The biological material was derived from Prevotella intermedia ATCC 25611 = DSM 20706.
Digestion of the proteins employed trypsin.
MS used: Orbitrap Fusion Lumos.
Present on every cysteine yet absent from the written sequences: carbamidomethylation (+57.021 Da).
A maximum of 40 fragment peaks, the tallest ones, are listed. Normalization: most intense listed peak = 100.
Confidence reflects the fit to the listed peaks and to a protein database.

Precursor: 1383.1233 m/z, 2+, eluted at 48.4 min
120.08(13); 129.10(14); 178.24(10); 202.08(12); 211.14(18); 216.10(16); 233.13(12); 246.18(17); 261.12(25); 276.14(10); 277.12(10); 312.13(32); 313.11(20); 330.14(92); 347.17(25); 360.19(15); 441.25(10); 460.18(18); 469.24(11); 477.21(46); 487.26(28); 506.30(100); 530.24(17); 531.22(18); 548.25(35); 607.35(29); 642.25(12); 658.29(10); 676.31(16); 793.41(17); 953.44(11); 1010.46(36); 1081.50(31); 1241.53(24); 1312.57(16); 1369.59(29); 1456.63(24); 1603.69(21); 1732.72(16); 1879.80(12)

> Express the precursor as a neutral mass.
Taking the proton mass 1.00728 off the m/z and then multiplying by 2 gives 2764.232 Da.

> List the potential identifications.
NSQFAQPLFEFSGACAGCGETPYVK 99%

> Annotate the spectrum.
120.08: immonium F, 129.10: y1-H2O, 202.08: b2, 211.14: internal-PL, 216.10: internal-SQ, 233.13: internal-PY-CO, 246.18: y2, 261.12: internal-PY, 276.14: internal-QF, 277.12: internal-FE, 312.13: b3-H2O, 313.11: b3-NH3, 330.14: b3, 347.17: internal-QFA, 360.19: internal-PYV, 460.18: b4-NH3, 477.21: b4, 487.26: internal-PLFE, 506.30: y4, 530.24: b5-H2O, 531.22: b5-NH3, 548.25: b5, 607.35: y5, 658.29: b6-H2O, 676.31: b6, 793.41: y7, 953.44: y8, 1010.46: y9, 1081.50: y10, 1241.53: y11, 1312.57: y12, 1369.59: y13, 1456.63: y14, 1603.69: y15, 1732.72: y16, 1879.80: y17

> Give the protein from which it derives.
Pyruvate:ferredoxin (Flavodoxin) oxidoreductase (nifJ, A0A2M8TLQ2), residues 804 to 828; the same sequence is also encoded elsewhere (other genes: 2).

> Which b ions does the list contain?
b2, b3, b4, b5 and b6.

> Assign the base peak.
Ion y4 is the peak at m/z 506.30: the last 4 residues (PYVK), charge 1+.